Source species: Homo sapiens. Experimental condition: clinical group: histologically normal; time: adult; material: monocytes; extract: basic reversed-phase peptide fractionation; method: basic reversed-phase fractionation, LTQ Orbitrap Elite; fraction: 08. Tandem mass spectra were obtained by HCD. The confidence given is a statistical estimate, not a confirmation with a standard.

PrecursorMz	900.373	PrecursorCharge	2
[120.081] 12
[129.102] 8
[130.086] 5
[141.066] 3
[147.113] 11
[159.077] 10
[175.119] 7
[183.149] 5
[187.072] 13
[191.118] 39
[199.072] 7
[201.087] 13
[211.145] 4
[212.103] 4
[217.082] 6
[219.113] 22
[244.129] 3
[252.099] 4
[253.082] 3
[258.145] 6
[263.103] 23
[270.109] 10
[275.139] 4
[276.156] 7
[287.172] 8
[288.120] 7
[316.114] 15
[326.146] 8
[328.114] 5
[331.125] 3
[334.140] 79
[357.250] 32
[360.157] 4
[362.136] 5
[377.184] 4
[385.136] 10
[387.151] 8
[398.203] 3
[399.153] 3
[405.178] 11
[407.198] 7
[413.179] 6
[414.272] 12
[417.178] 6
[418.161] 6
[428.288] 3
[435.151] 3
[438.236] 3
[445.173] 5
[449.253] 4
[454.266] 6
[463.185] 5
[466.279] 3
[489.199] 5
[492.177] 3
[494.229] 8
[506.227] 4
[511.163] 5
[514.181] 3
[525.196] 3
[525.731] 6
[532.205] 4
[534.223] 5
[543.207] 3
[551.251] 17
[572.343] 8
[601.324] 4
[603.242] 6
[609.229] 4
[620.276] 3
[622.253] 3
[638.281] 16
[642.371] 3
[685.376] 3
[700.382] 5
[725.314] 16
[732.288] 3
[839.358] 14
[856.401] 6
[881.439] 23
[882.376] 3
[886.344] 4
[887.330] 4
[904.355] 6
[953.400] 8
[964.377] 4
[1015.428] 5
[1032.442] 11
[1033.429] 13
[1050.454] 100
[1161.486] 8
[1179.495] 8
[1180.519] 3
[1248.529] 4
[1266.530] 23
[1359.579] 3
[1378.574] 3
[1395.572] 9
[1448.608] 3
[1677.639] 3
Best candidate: AFDAESEPNNSSGSMEK - 0.99
Elemental formula: C72H110N20O32S; Monoisotopic mass: 1798.7316 Da; Taxon: Homo sapiens; Observed mass: 1798.731 Da; Stretches of unproven order: A1-F2
Ion assignments:
y1 +K 147.113
y2 +E 276.156
y3 +M 407.198
y4 +S 494.229
y5 +G 551.251
y6 +S 638.281
y7 +S 725.314
y8 +N 839.358
y9 +N 953.400
y10 +P 1050.454
y10^2 525.731
y11 +E 1179.495
y12 +S 1266.530
y13 +E 1395.572
b2 +AF 219.113
b3 +D 334.140
b4 +A 405.178
b5 +E 534.223
y1-H2O 129.102
y1-NH3 130.086
y2-H2O 258.145
y6-H2O 620.276
y10-H2O 1032.442
y10-NH3 1033.429
y11-H2O 1161.486
y12-H2O 1248.529
y14-H2O 1448.608
b6-H2O 603.242
b7-H2O 732.288
a2 191.118
a4 377.184
a5 506.227
internal DA-CO 159.077
internal DA 187.072
internal ES-H2O 199.072
internal AE 201.087
internal PN 212.103
internal ES 217.082
internal FD 263.103
internal AES-H2O 270.109
internal AES 288.120
internal DAE 316.114
internal PNN 326.146
internal PNNS 413.179
internal FDAE 463.185
F immonium 120.081